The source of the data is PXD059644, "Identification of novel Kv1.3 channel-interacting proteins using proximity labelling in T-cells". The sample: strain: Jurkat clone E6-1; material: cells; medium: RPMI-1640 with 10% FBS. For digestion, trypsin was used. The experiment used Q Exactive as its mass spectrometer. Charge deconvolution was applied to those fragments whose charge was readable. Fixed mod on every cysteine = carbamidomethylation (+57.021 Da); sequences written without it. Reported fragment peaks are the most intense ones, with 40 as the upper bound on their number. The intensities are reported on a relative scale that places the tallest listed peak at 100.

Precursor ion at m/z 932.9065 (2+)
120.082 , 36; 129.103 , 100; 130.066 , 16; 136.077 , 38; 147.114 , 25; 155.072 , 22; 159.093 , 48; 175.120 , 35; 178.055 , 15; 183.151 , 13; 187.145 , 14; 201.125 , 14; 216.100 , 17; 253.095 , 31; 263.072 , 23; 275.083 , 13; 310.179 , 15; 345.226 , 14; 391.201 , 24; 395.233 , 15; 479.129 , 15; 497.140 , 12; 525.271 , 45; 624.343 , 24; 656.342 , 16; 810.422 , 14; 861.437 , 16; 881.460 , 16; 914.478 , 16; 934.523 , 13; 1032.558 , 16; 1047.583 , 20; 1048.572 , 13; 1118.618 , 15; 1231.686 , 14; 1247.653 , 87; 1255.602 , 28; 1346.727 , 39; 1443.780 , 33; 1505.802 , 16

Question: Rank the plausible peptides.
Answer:
* M[Oxidation]DSM[Oxidation]LSSEAAWVSQYK - firm

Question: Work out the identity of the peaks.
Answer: 129.103 = y1-H2O; 136.077 = imm Y; 147.114 = y1; 159.093 = imm W; 263.072 = b2; 310.179 = y2; 479.129 = b4-H2O; 497.140 = b4; 525.271 = y4; 624.343 = y5; 810.422 = y6; 881.460 = y7; 1255.602 = y11

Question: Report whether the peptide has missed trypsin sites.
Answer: None were missed.

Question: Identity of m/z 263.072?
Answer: m/z: 263.072 | Ion: b2 | Description: the first 2 residues (MD), charge 1+

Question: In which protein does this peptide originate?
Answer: RAD50-interacting protein 1 (RINT1, Q6NUQ1), residues 450 to 465.